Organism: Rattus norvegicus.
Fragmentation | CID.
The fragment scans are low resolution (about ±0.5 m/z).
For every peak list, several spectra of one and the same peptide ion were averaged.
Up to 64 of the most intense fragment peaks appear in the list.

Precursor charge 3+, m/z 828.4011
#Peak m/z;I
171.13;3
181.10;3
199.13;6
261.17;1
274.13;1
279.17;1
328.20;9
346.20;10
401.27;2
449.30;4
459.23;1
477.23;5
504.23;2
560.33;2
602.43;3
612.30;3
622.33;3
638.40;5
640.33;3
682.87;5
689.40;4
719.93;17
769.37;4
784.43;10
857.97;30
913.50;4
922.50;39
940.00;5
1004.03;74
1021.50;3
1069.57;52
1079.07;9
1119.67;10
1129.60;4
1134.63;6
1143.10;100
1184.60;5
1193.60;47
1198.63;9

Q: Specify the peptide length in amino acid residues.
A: Residue count: 20.

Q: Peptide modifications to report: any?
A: Negative.

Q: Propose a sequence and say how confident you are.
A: PTFMYEFEYRPSFVSAMRPK (confidence 99%)

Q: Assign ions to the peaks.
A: 171.13 a2; 181.10 b2-H2O; 199.13 b2; 328.20 b3-H2O; 346.20 b3; 449.30 a4; 459.23 b4-H2O; 477.23 b4; 602.43 y5; 612.30 a5; 622.33 b5-H2O; 638.40 y11 2+; 640.33 b5; 682.87 b10 2+; 689.40 y6; 719.93 y12 2+; 769.37 b6; 784.43 y13 2+; 857.97 y14 2+; 913.50 y15-H2O 2+; 922.50 y15 2+; 1004.03 y16 2+; 1069.57 y17 2+; 1119.67 y10; 1143.10 y18 2+; 1184.60 y19-H2O 2+; 1193.60 y19 2+